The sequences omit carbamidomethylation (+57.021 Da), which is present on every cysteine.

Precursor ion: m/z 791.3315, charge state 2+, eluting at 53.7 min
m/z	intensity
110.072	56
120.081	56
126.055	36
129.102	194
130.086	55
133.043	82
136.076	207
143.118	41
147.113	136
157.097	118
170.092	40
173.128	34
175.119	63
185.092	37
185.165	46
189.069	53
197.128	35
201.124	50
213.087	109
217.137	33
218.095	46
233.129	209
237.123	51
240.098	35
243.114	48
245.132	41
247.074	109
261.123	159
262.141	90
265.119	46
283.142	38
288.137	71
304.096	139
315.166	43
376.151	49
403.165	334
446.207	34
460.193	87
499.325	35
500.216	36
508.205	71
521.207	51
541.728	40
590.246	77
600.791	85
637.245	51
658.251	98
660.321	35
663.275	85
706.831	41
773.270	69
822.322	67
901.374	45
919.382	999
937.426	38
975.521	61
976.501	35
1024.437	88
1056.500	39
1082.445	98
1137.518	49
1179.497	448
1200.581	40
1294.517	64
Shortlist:
1. VGMDPYPGQEMDDK (99%)
Formula: C66H100N16O25S2
Monoisotopic mass: 1580.6487 Da
Error: -0.2 ppm
Protein's organism: Giardia intestinalis
Residues the ladder does not order: V1-G2, G8-Q9, M11-D12
Ions assigned: 129.102 (a2); 130.086 (y1-NH3); 136.076 (imm. Y); 147.113 (y1); 157.097 (b2); 185.092 (int DP-CO); 189.069 (int GM); 213.087 (int DP); 233.129 (int PY-CO); 247.074 (int MD); 261.123 (int PY); 262.141 (y2); 283.142 (int PGQ); 288.137 (b3); 304.096 (int GMD); 376.151 (int DPY); 403.165 (b4); 460.193 (y8++); 500.216 (b5); 508.205 (y4); 541.728 (y9++); 590.246 (y10++); 637.245 (y5); 658.251 (int PGQEMD); 663.275 (b6); 822.322 (y7); 901.374 (y8-H2O); 919.382 (y8); 1082.445 (y9); 1179.497 (y10); 1294.517 (y11)

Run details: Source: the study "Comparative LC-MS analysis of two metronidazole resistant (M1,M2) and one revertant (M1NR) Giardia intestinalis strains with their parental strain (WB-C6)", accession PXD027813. Taxon: Giardia lamblia ATCC 50803. Trophozoites grown to 80% confluence in TYI-S-33, PBS-washed pellets lysed in octyl glucopyranoside/6 M urea, reduced, alkylated, on-filter trypsin digest; label-free 150 min C18 reversed-phase gradient on Q Exactive Plus Orbitrap. The sample: material: trophozoite cells; medium: TYI-S-33; strain: WB-C6; genotype: parental, metronidazole sensitive. Protein digestion was performed with trypsin. Which instrument and fragmentation? Q Exactive Plus and HCD.